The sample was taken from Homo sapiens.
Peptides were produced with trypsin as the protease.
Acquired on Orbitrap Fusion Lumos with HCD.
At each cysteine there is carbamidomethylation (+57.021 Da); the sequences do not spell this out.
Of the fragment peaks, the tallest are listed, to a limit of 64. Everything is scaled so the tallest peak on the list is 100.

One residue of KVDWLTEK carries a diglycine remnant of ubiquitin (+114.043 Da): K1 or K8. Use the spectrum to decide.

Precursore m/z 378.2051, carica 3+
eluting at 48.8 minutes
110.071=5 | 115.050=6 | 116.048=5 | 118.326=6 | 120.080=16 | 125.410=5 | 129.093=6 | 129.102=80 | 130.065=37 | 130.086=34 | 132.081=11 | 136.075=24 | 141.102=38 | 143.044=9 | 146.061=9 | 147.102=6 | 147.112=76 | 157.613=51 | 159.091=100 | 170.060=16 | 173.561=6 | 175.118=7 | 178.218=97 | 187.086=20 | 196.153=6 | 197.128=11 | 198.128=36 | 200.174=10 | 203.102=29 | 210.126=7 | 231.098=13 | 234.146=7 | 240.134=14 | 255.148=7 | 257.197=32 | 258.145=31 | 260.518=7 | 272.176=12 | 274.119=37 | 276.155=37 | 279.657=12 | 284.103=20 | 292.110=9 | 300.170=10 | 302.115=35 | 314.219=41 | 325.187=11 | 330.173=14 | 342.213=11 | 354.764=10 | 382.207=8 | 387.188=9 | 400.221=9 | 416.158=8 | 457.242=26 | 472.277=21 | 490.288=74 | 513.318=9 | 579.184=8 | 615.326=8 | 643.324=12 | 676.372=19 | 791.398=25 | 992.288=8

y1 at 147.112, y2 at 276.155 and y4 at 490.288 can be matched with the modification on K1, but not with it on K8. The modified residue is K1: K[+114.0429]VDWLTEK.

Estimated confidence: high, 99%
Fragment ions:
129.102  y1-H2O
130.086  y1-NH3
147.112  y1
159.091  immonium W
258.145  y2-H2O
276.155  y2
314.219  a2
325.187  b2-NH3
330.173  y5-NH3^2
342.213  b2
387.188  y6-H2O^2
457.242  b3
472.277  y4-H2O
490.288  y4
615.326  a4
643.324  b4
676.372  y5
791.398  y6